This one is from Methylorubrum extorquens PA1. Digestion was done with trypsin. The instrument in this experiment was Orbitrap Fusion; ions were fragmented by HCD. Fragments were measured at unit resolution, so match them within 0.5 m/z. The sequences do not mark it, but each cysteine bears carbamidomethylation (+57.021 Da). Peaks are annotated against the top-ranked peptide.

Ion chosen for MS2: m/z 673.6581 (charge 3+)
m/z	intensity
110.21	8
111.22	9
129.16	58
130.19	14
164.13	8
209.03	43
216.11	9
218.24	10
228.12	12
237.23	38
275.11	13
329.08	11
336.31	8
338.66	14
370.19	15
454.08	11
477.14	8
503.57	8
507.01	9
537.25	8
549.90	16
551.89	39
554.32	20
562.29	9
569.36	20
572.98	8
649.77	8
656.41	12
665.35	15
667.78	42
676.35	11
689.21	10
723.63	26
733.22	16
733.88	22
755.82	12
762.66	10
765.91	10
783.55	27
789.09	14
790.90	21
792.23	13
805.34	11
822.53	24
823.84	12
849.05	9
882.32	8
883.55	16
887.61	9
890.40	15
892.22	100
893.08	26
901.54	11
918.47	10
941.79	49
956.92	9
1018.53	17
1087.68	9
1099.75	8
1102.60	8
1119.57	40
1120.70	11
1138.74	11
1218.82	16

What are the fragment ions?
218.24: y2 +AK; 275.11: y3 +G; 569.36: y10++; 790.90: y14++; 892.22: y16++ +SD; 941.79: y17++ +V; 237.23: b2 +HV; 554.32: b5 +SDD; 882.32: b8 +ATR; 549.90: b10++ +ES; 723.63: b13++ +FEA; 901.54: b16++ +IWG; 129.16: y1-H2O; 209.03: a2; 667.78: prec-H2O+++

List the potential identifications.
HVSDDATRESFEAIWGAK
ID confidence: 0.99

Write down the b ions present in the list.
b2, b5, b8, b10, b13 and b16.

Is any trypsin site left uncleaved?
Missed after R8; count 1.